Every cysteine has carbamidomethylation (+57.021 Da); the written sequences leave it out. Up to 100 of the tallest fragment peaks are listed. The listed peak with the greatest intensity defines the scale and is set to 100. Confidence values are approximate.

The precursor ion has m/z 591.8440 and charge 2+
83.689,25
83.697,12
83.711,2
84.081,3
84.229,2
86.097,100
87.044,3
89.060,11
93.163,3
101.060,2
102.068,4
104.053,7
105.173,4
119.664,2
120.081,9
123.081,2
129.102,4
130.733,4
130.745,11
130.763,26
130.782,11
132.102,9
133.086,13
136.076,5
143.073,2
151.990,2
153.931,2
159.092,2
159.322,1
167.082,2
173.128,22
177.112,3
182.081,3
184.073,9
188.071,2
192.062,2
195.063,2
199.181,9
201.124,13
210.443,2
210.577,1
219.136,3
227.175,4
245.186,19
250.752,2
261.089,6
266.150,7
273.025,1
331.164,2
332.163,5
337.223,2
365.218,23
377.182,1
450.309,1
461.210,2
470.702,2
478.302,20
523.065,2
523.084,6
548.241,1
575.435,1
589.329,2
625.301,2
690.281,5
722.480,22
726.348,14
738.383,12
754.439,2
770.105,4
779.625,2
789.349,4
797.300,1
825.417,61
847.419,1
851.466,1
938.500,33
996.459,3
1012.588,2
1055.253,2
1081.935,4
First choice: SLMEPPAVLLL [very high]
Modified residues: none | Calculated mass: 1181.6730 Da | Intensity explained: 57% | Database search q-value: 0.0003 | From protein: Cyclin-A1 (CCNA1, P78396) | Location: 454-464 | Organism: Homo sapiens | Precursor neutral mass: 1181.673 Da
Peak identities:
86.10  immonium L/I
104.05  immonium M
132.10  y1
173.13  a2
201.12  b2
227.18  y2-H2O
245.19  y2
261.09  ME internal
266.15  PPA internal
332.16  b3
365.22  PPAV internal
461.21  b4
478.30  PPAVL internal
722.48  y7
726.35  b7
825.42  b8
938.50  b9

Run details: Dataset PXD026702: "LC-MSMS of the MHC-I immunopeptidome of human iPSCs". The specimen is from Homo sapiens. These are peptides measured without any protease digest. Spectra were acquired on Q Exactive HF.